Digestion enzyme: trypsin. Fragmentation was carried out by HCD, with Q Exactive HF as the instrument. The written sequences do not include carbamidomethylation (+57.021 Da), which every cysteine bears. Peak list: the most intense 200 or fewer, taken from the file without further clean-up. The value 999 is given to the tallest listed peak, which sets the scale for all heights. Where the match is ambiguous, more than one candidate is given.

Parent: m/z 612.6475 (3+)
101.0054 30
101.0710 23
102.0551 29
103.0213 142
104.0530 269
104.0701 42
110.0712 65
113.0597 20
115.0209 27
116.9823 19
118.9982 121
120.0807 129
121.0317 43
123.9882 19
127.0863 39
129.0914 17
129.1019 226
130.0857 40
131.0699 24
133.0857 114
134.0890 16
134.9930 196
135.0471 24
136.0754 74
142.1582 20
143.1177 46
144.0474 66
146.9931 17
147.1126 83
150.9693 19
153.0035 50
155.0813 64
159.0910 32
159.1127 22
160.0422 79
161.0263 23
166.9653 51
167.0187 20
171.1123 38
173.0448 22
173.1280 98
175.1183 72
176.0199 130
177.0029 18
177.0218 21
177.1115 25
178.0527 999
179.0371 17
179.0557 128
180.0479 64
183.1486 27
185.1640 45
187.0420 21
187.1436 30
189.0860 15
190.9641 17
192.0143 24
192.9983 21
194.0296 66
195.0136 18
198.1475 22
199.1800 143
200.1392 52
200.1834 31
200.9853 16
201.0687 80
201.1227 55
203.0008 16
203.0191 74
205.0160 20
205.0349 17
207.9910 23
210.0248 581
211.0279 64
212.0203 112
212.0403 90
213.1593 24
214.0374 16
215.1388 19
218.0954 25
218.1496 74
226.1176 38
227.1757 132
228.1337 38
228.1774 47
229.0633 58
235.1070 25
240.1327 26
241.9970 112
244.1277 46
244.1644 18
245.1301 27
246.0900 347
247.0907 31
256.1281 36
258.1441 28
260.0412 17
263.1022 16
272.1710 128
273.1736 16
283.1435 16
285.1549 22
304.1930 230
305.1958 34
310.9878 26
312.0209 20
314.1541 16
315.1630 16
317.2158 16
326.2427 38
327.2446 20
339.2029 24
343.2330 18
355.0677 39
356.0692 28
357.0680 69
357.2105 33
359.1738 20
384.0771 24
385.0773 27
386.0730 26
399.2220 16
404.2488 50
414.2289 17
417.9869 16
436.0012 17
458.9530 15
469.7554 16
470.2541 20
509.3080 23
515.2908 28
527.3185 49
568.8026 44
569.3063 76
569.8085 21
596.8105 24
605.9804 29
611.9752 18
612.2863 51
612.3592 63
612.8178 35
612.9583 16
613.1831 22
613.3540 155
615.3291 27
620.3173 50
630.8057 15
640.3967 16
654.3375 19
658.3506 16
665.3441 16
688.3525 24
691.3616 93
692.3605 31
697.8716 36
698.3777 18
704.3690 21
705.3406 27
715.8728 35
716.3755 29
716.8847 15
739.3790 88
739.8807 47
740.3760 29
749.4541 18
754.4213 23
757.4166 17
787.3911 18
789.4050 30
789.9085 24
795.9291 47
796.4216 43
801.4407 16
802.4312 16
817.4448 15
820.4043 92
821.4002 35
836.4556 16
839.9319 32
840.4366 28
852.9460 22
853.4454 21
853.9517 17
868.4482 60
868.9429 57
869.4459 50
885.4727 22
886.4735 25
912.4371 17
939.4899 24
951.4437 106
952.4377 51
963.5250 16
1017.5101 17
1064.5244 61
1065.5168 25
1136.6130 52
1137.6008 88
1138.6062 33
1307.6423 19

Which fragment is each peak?
Imm-E = 102.0551 | Imm-M = 104.0530 | y1-H2O = 129.1019 | y1-NH3 = 130.0857 | y1 = 147.1126 | y3(2+) = 159.1127 | y2-H2O = 200.1392 | y2-NH3 = 201.1227 | a2 = 218.0954 | y2 = 218.1496 | b2-NH3 = 229.0633 | b2 = 246.0900 | b2 isotope = 247.0907 | y5-H2O(2+) = 258.1441 | internal NIG = 285.1549 | y3 = 317.2158 | internal LDK = 357.2105 | b3 = 359.1738 | internal IGLD = 399.2220 | y4 = 404.2488 | y11(2+) = 596.8105 | y6 = 620.3173 | y7 = 691.3616 | y7 isotope = 692.3605 | y14(2+) = 739.3790 | y14(2+) isotope = 739.8807 | y14(2+) 2nd isotope = 740.3760 | y15(2+) = 795.9291 | y8 = 820.4043 | y8 isotope = 821.4002 | y16(2+) = 852.9460 | y16(2+) isotope = 853.4454 | y16(2+) 2nd isotope = 853.9517 | b8-NH3 = 868.4482 | b8-NH3 isotope = 869.4459 | y9 = 951.4437 | y10 = 1064.5244 | y12 = 1307.6423

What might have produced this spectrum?
* MNIGLDKLMEASESVAK | confident

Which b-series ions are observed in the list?
b2 and b3.

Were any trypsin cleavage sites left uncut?
1, after K7.

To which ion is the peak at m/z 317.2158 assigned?
Ion: y3. m/z: 317.2158. Corresponds to the last 3 residues (VAK), charge 1+.